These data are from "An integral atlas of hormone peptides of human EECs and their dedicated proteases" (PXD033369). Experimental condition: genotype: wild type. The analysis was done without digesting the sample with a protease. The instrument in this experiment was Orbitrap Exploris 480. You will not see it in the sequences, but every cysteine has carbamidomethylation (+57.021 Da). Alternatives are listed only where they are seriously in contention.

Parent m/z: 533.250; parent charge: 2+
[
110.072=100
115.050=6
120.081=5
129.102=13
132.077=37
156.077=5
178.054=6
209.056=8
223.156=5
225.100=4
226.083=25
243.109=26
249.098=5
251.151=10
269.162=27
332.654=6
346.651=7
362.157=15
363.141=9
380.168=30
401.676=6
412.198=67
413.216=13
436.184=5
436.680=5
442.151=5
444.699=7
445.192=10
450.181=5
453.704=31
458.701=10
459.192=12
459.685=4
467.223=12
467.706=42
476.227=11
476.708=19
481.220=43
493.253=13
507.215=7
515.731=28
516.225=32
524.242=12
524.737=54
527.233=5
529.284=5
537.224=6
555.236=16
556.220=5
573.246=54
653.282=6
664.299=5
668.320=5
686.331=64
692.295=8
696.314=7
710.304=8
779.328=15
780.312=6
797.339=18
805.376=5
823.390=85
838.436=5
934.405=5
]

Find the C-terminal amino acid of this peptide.
Leucine or isoleucine, i.e. L/I.

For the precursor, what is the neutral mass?
In daltons, 1064.485, from (m/z − 1.00728) × 2.

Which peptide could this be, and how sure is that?
NQHLCGSHL
Estimated confidence: near certain

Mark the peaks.
- 269.162: y2
- 413.216: y4
- 573.246: y5
- 686.331: y6
- 823.390: y7
- 412.198: y7^2+
- 476.227: y8^2+
- 243.109: b2
- 380.168: b3
- 493.253: b4
- 653.282: b5
- 710.304: b6
- 797.339: b7
- 934.405: b8
- 467.706: b8^2+
- 251.151: y2-H2O
- 555.236: y5-H2O
- 668.320: y6-H2O
- 805.376: y7-H2O
- 467.223: y8-H2O^2+
- 225.100: b2-H2O
- 226.083: b2-NH3
- 362.157: b3-H2O
- 363.141: b3-NH3
- 692.295: b6-H2O
- 346.651: b6-H2O^2+
- 779.328: b7-H2O
- 780.312: b7-NH3
- 458.701: b8-H2O^2+
- 459.192: b8-NH3^2+
- 524.242: precursor-H2O^2+
- 524.737: precursor-NH3^2+
- 442.151: int(CGSH)
- 110.072: immonium H

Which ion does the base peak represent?
The ion immonium H accounts for m/z 110.072: the immonium ion of histidine.

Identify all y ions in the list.
y2, y4, y5, y6, y7 and y8.

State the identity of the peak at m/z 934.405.
You are looking at b8 at m/z 934.405, which corresponds to the first 8 residues (NQHLCGSH), charge 1+.

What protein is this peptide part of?
Insulin, isoform 2 (INS-IGF2, F8WCM5), residues 27 to 35 (not unique: other genes encoding it, 1).